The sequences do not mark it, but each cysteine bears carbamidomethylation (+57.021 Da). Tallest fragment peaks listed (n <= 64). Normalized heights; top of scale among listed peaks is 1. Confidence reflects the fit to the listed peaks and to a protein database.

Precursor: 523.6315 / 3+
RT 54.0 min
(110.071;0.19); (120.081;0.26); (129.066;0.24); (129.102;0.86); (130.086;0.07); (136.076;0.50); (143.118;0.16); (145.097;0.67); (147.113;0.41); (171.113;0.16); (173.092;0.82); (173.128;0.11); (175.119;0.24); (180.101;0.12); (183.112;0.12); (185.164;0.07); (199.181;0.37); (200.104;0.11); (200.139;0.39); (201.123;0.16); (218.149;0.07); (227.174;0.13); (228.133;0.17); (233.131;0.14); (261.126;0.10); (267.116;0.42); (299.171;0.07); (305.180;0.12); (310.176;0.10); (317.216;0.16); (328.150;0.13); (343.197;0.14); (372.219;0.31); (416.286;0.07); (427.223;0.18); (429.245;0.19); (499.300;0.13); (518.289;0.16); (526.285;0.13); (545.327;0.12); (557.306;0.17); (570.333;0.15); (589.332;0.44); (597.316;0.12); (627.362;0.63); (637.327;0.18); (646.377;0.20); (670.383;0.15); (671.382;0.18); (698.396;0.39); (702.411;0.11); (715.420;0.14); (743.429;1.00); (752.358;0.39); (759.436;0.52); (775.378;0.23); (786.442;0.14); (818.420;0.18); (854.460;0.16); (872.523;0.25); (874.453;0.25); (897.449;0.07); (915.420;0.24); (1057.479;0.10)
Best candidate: KWLAAGAQPTEVVAK (prob. 99%)
Calculated mass: 1567.8722 Da | Bonds covered: 11 of 14 | Observed mass: 1567.873 Da | Residues whose order the peaks leave open: K1-A4
Interpreted peaks:
743.429 → y7
129.102 → y1-H2O
627.362 → b6
147.113 → y1
698.396 → b7
200.139 → y2-H2O
372.219 → y7 2+
646.377 → y6
317.216 → y3
854.460 → y8-NH3
201.123 → y2-NH3
570.333 → b5
499.300 → b4
328.150 → internal PTE
526.285 → internal PTEVV
305.180 → b6-H2O 2+
545.327 → y5
200.104 → internal AAG
416.286 → y4
130.086 → y1-NH3
218.149 → y2

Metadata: The proteins were cleaved with trypsin.